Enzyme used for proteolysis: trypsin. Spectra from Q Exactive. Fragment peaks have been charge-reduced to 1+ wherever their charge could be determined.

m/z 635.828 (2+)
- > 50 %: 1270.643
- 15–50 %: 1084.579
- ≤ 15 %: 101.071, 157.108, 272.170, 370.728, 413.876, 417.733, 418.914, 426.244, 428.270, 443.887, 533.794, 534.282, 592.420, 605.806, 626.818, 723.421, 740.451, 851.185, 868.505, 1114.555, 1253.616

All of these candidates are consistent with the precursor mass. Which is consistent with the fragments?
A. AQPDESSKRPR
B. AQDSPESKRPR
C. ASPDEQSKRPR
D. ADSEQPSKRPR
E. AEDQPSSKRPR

The answer is D, ADSEQPSKRPR. How many b and y ions match? 2 for A, 2 for B, 2 for C, 6 for D and 2 for E.

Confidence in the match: almost certain
Ion assignments: 101.071 immonium Q | 157.108 y1-H2O+ | 272.170 y2+ | 370.728 y6++ | 426.244 y7-NH3++ | 428.270 y3+ | 533.794 y9-H2O++ | 534.282 y9-NH3++ | 626.818 p-H2O++ | 723.421 y6-NH3+ | 740.451 y6+ | 868.505 y7+ | 1084.579 y9+ | 1270.643 p+